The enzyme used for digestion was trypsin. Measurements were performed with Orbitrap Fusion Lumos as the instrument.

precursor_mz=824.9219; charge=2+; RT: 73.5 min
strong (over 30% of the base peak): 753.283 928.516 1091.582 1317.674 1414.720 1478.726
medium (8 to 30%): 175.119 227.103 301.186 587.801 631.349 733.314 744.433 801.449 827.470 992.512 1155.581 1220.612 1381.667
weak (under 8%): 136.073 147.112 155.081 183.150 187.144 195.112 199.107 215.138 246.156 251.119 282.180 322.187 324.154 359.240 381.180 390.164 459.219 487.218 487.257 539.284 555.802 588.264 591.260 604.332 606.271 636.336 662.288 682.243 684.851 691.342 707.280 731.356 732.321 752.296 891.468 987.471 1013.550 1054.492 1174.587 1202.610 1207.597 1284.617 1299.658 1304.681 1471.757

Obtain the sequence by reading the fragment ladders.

The precursor sits at m/z 824.9219 with charge 2+, so the neutral mass is 1647.829 Da.

y ions in order from the C-terminus, measured from water plus a proton (19.018):
y1 175.119: +156.101 = R
y2 246.156: +71.037 = A
y3 359.240: +113.084 = L/I
y? 631.349: +272.109 = an open gap
y? 744.433: +113.084 = L/I
y? 891.468: +147.035 = M(+15.99)
y? 992.512: +101.044 = T
y? 1155.581: +163.069 = Y
y? 1284.617: +129.036 = E
y? 1381.667: +97.050 = P
y? 1478.726: +97.059 = P
What is left from the last y ion to MH+: 170.11 = a gap, perhaps A + V, or G + L/I

The steps fix <gap 170.11>PPEYTM[+15.9949]L<gap 272.109>LAR, where a mass stands for residues that they leave open. I and L are not distinguished.

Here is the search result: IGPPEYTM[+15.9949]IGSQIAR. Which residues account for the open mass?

IG accounts for the 170.11 gap (calc. 170.106).
GSQ accounts for the 272.109 gap (calc. 272.112).
Calculated mass 1647.829 Da; observed 1647.829 Da.

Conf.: almost certain
Fragment annotation: 175.119 = y1, 246.156 = y2, 359.240 = y3, 631.349 = y6, 744.433 = y7, 891.468 = y8, 992.512 = y9, 1155.581 = y10, 1284.617 = y11, 1381.667 = y12, 691.342 = y12^2, 1478.726 = y13, 827.470 = y8-CH4SO, 928.516 = y9-CH4SO, 1091.582 = y10-CH4SO, 1317.674 = y12-CH4SO, 1414.720 = y13-CH4SO, 731.356 = y13-NH3^2, 1471.757 = y14-CH4SO, 324.154 = int. PPE, 390.164 = int. PEY, 487.218 = int. PPEY, 588.264 = int. PPEYT